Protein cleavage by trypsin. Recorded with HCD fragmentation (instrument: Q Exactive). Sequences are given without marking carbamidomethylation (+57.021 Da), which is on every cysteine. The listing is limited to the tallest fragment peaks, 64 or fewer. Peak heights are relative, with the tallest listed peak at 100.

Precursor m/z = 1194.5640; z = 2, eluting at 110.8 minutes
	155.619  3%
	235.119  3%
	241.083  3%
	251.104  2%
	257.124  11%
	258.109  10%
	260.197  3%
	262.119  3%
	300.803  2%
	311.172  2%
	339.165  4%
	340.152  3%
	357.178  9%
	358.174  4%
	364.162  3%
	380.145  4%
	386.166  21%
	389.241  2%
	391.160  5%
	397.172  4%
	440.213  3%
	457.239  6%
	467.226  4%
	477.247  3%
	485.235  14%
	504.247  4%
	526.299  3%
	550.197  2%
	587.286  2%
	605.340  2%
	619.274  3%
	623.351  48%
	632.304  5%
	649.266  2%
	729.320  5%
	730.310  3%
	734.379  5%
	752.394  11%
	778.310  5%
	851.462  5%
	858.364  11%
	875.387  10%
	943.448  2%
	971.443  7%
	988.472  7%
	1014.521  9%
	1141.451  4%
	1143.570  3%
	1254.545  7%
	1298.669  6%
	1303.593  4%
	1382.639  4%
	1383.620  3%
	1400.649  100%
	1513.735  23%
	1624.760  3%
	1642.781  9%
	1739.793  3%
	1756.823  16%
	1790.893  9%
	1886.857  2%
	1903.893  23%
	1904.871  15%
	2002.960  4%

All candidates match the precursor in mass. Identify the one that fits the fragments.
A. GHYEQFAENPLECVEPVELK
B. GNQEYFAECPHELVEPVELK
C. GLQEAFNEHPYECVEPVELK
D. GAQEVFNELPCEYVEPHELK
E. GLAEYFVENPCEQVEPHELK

D
b and y ions that find a matching peak: 2 for A, 2 for B, 2 for C, 21 for D and 6 for E.

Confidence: confident
Fragment assignments:
260.20,y2
389.24,y3
526.30,y4
623.35,y5
752.39,y6
851.46,y7
1014.52,y8
1143.57,y9
1303.59,y10
1400.65,y11
1513.74,y12
1642.78,y13
1756.82,y14
1903.89,y15
2002.96,y16
257.12,b3
386.17,b4
485.24,b5
632.30,b6
875.39,b8
988.47,b9
605.34,y5-18
734.38,y6-18
1382.64,y11-18
1383.62,y11-17
1624.76,y13-18
1739.79,y14-17
1886.86,y15-17
943.45,y15-18^2
467.23,b5-18
729.32,b7-17
858.36,b8-17
971.44,b9-17
358.17,a4
457.24,a5
235.12,internal-PH
258.11,internal-QE
262.12,internal-FN
339.17,internal-QEV-18
357.18,internal-QEV
364.16,internal-EPH
391.16,internal-FNE
477.25,internal-PHEL
504.25,internal-QEVF
550.20,internal-PCEY
649.27,internal-PCEYV
778.31,internal-PCEYVE